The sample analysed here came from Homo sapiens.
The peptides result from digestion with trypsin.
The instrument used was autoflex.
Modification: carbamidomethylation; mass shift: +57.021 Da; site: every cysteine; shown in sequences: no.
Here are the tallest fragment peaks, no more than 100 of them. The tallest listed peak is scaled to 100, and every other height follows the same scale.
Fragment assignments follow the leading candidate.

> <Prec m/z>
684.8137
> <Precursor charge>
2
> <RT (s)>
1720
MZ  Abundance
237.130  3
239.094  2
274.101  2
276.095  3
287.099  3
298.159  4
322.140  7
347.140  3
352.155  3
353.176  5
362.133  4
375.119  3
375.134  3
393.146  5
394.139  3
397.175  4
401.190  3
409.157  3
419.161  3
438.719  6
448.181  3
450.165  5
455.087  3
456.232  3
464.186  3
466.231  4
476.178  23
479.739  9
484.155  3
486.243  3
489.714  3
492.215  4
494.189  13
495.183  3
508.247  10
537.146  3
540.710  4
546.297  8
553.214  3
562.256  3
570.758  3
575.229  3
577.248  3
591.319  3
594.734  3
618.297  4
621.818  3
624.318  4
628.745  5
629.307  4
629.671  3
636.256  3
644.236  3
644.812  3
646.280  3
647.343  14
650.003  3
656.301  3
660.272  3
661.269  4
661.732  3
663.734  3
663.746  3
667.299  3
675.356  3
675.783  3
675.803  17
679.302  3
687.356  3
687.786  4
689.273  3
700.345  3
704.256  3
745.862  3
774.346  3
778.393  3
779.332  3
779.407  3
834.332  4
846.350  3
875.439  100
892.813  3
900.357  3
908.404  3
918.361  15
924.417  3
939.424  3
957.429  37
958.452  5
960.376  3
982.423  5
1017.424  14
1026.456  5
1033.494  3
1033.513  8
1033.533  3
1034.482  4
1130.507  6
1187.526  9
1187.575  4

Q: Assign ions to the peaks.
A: y5 546.297, y6 +T 647.343, y7 +M 778.393, y8 +P 875.439, y10 +GT 1033.513, b4 393.146, b5 +T 494.189, y9-H2O++ 479.739, y10-H2O++ 508.247, y12-H2O++ 618.297, b4-H2O 375.134, b5-H2O 476.178, precursor-H2O++ 675.803, internal YGT 322.140

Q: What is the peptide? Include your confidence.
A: N[+0.9840]GYGTPMTSNAVR
Confidence in the match: high, 95%

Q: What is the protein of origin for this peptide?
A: Junctional adhesion molecule A (F11R, Q9Y624), residues 216 to 228.

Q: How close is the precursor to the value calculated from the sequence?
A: Computed m/z 684.8143, giving -0.8 ppm error.

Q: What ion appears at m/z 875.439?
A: The peak at m/z 875.439 comes from y8, that is, the last 8 residues (PMTSNAVR), charge 1+.

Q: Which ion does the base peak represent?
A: The identity of the m/z 875.439 peak is y8: the last 8 residues (PMTSNAVR), charge 1+.